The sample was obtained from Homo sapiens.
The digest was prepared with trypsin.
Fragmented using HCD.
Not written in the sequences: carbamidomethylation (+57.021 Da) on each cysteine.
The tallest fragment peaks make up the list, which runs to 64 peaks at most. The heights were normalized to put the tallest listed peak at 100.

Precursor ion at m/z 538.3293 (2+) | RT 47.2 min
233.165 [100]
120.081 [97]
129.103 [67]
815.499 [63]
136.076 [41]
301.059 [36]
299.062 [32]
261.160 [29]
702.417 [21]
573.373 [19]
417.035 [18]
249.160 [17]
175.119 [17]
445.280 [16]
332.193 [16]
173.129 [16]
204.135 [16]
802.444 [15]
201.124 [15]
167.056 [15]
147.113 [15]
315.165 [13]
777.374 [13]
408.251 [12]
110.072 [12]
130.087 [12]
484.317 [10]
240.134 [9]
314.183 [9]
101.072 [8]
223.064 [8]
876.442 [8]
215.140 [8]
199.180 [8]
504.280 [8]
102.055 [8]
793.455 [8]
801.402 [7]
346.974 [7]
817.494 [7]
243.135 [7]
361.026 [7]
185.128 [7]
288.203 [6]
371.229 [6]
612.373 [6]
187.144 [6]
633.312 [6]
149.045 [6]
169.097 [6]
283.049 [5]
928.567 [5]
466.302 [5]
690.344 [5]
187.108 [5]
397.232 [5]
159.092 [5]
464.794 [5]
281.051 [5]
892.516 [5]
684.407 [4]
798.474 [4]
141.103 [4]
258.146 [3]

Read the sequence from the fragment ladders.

A neutral mass of 1074.644 Da follows from the precursor at m/z 538.3293 with charge 2+.

The y-ion series, read from the C-terminus, with a start of 19.018 (water plus a proton):
y1 147.113: +128.095 = K
y2 204.135: +57.022 = G
y3 332.193: +128.058 = Q
y4 445.280: +113.087 = L/I
y5 573.373: +128.093 = K
y6 702.417: +129.044 = E
y7 815.499: +113.082 = L/I
Last y -> MH+ (whole peptide): 260.15 = a gap, perhaps F + L/I

Putting the steps together: <260.15>LEKLQGK. This is not a full sequence. I and L are not distinguished.

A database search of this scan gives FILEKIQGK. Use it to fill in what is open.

260.15 = FI (calculated 260.152)
Its calculated mass is 1074.644 Da, and the precursor gives 1074.644.

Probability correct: 99%
Interpreted peaks: 233.165 a2+ | 120.081 imm F | 129.103 y1-H2O+ | 815.499 y7+ | 261.160 b2+ | 702.417 y6+ | 573.373 y5+ | 445.280 y4+ | 332.193 y3+ | 204.135 y2+ | 147.113 y1+ | 315.165 y3-NH3+ | 408.251 y7++ | 130.087 y1-NH3+ | 484.317 internal ILEK | 240.134 internal EK-H2O | 314.183 y3-H2O+ | 101.072 imm Q | 215.140 internal LE-CO | 102.055 imm E | 243.135 internal LE | 371.229 internal LEK | 187.108 y2-NH3+ | 464.794 y8++ | 684.407 y6-H2O+ | 798.474 y7-NH3+ | 258.146 internal EK